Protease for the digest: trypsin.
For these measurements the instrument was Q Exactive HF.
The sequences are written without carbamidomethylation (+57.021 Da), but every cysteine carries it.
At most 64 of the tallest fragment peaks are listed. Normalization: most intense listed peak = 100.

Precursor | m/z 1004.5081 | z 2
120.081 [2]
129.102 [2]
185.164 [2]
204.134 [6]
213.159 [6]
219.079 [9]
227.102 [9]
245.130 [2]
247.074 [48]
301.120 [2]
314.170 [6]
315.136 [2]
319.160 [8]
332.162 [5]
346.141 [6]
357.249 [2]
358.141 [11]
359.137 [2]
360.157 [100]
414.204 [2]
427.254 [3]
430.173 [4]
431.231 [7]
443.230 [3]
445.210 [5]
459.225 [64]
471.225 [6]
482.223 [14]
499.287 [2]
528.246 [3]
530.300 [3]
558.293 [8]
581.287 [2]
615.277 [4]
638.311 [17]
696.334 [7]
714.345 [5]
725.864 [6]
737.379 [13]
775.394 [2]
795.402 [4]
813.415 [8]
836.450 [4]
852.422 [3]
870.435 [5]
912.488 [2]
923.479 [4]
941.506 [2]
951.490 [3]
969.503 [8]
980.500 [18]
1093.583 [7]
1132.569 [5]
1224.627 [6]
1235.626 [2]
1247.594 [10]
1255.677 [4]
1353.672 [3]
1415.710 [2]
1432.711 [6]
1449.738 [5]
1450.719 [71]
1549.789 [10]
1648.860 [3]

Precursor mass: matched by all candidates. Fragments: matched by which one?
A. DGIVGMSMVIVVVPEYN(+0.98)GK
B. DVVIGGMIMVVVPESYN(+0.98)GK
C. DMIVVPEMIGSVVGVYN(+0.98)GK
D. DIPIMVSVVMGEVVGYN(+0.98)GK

C, namely DMIVVPEMIGSVVGVYN(+0.98)GK. In terms of matched b and y ions, the counts are 3 for A, 5 for B, 21 for C and 5 for D.

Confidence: 99%
Annotation:
m/z 129.102: y1-18
m/z 185.164: internal IV-28
m/z 204.134: y2
m/z 213.159: internal IV
m/z 219.079: a2
m/z 227.102: internal PE
m/z 245.130: internal MI
m/z 247.074: b2
m/z 319.160: y3
m/z 332.162: a3
m/z 358.141: internal PEM
m/z 360.157: b3
m/z 431.231: a4
m/z 459.225: b4
m/z 471.225: internal PEMI
m/z 482.223: y4
m/z 528.246: internal PEMIG
m/z 530.300: a5
m/z 558.293: b5
m/z 581.287: y5
m/z 615.277: internal PEMIGS
m/z 638.311: y6
m/z 725.864: y14^2
m/z 737.379: y7
m/z 775.394: y15^2
m/z 836.450: y8
m/z 923.479: y9
m/z 980.500: y10
m/z 1093.583: y11
m/z 1224.627: y12
m/z 1353.672: y13
m/z 1432.711: y14-18
m/z 1450.719: y14
m/z 1549.789: y15
m/z 1648.860: y16